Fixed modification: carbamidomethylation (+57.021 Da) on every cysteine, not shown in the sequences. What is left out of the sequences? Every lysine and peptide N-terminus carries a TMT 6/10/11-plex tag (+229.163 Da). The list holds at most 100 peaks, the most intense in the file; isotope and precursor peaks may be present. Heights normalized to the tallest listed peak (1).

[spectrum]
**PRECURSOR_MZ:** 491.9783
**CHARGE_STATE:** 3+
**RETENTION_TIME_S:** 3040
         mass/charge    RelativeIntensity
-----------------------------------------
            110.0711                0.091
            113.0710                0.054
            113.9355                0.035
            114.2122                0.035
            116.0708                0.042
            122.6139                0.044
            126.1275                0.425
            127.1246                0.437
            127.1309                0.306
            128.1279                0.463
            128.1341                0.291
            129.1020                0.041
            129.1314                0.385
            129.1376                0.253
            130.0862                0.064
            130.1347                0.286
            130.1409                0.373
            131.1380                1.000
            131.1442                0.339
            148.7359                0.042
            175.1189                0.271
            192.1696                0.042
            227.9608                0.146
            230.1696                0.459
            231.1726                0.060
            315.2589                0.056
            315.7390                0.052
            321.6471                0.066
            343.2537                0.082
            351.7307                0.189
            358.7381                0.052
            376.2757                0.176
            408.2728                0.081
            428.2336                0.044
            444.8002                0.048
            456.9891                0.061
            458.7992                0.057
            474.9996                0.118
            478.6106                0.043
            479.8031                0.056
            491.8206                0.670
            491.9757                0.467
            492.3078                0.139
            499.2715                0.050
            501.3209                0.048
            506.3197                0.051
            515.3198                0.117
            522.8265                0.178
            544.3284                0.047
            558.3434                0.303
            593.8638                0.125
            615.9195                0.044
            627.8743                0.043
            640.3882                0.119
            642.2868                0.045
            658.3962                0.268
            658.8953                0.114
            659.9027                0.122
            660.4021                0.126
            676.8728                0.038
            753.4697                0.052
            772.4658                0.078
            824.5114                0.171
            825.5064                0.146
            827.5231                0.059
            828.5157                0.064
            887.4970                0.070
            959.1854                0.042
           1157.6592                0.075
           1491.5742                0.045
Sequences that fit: {"KDLTQAALR": "99%"}
Chemical formula: C59[13C]8H118N16[15N]2O18
Calculated mass: 1472.9081 Da
Error: +3.4 ppm
Measured neutral mass: 1472.913 Da
Labelled peaks:
131.1380 → reporter ion
491.9757 → p 3+
128.1279 → reporter ion
230.1696 → tag ion
127.1246 → reporter ion
126.1275 → reporter ion
129.1314 → reporter ion
130.1409 → reporter ion
131.1442 → reporter ion
127.1309 → reporter ion
128.1341 → reporter ion
130.1347 → reporter ion
175.1189 → y1
129.1376 → reporter ion
351.7307 → b2 2+
522.8265 → b5 2+
492.3078 → p 3+ 13C
593.8638 → b7 2+
408.2728 → b3 2+
772.4658 → y7
887.4970 → y8
231.1726 → tag ion 13C
458.7992 → b4 2+

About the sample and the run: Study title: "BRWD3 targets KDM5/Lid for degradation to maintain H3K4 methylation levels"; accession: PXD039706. Sample origin: Drosophila melanogaster. Sample conditions: material: embryos; time: 18-24 h after egg laying; extract: anti-HA immunoprecipitation; mixed conditions: BRWD3-HA IP and Oregon-R control IP, 3 replicates each. Enzyme used for proteolysis: trypsin. Instrument: Orbitrap Fusion; fragmentation: HCD.